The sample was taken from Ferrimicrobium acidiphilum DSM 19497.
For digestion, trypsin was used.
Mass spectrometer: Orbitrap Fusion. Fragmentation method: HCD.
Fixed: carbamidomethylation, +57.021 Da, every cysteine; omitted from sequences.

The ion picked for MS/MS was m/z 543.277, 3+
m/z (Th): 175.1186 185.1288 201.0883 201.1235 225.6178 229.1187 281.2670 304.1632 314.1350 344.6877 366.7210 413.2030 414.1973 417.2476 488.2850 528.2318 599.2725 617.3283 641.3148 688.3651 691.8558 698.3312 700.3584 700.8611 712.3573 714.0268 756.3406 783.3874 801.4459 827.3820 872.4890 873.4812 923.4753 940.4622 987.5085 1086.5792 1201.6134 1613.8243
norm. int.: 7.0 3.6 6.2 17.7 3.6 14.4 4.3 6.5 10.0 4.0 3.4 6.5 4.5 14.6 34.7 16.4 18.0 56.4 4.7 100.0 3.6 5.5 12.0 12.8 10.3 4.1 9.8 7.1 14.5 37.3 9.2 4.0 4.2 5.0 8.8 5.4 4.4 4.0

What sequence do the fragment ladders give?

The precursor ion at m/z 543.277 carries charge 3+, so its neutral mass is 1626.809 Da.

y series, C-terminal residue first, counted from water plus a proton (19.018):
y1 175.1186: +156.1008 = R
y2 304.1632: +129.0446 = E
y3 417.2476: +113.0844 = L/I
y4 488.2850: +71.0374 = A
y5 617.3283: +129.0433 = E
y6 688.3651: +71.0368 = A
y7 801.4459: +113.0808 = L/I
y8 872.4890: +71.0431 = A
y9 987.5085: +115.0195 = D
y10 1086.5792: +99.0707 = V
y11 1201.6134: +115.0342 = D
The last y ion falls 426.20 short of MH+, which corresponds to an unread stretch

Start at 1.007 (a proton) and follow the b series from the N-terminus:
b2 229.1187: +228.1114 = possibly D + L/I, or E + V, or M + P
b? 641.3148: +412.1961 = an unread stretch
b? 756.3406: +115.0258 = D
b? 827.3820: +71.0414 = A
b? 940.4622: +113.0802 = L/I

The complement of y 1201.6134 lies 198.09 from b 229.1187: possibly P + T

The steps fix [228.1114 Da][198.09 Da]DVDALAEALER, where a mass stands for residues that they leave open. Each L may be isoleucine.

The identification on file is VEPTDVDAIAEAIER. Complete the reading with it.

The gap of 228.1114 is VE, calculated 228.111.
The gap of 198.09 is PT, calculated 198.100.
Total: 1626.810 Da calculated, 1626.809 Da from the precursor.

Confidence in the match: high, 99%
Assigned peaks:
688.37 y6
617.33 y5
827.38 b8
488.29 y4
599.27 PTDVDA internal
201.12 a2
528.23 PTDVD internal
417.25 y3
801.45 y7
229.12 b2
700.86 y13^2 13C
700.36 y13^2
314.14 PTD internal
756.34 b7
872.49 y8
987.51 y9
175.12 y1
304.16 y2
413.20 PTDV internal
201.09 AE internal
1086.58 y10
940.46 b9
641.31 b6
1201.61 y11
344.69 y6^2
691.86 y13-NH3^2
185.13 AI internal